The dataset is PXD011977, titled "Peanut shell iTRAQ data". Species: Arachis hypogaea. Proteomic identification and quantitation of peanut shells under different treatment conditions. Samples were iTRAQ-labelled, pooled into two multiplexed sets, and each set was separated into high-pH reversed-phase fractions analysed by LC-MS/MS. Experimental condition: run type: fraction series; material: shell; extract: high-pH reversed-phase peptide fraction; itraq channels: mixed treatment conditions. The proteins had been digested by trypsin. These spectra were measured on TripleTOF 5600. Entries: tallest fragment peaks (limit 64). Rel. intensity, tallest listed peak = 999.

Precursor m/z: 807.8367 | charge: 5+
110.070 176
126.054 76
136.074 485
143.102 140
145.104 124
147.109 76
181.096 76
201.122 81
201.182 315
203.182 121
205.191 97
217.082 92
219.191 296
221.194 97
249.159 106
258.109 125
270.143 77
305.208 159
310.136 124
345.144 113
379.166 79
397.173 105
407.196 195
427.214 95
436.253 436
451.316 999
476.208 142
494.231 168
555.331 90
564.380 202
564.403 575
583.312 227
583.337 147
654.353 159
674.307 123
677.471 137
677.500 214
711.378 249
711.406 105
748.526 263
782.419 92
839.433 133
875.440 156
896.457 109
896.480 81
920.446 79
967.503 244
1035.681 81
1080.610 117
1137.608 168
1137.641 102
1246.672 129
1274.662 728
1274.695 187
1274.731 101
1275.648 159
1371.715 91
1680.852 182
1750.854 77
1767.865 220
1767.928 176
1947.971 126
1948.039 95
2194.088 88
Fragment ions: 451.316 y1 +K[+304.2054]; 564.403 y2 +L; 677.500 y3 +L; 748.526 y4 +A; 1035.681 y7 +SSL; 436.253 b1 +[+304.2054]-M; 583.312 b2 +F; 654.353 b3 +A; 711.378 b4 +G; 782.419 b5 +A; 839.433 b6 +G; 896.457 b7 +G; 967.503 b8 +A; 1137.608 b10 +LG; 1274.662 b11 +H; 1371.715 b12 +P; 1680.852 b15 +PPD; 1767.865 b16 +S; 2194.088 b20; 875.440 b16-H2O^2+; 1947.971 b18-H2O; 555.331 a2; 1246.672 a11; 201.122 internal-IS; 217.082 internal-SE; 258.109 internal-EQ; 397.173 internal-PPDS; 110.070 Imm-H; 136.074 Imm-Y
Proposed sequence: [+304.2054]-MFAGAGGALGHPPPDSPTLDSSEQVYISSLALLK[+304.2054] (confident, 99%)
Precursor error: +4.6 ppm | Bonds covered: 19 of 33 | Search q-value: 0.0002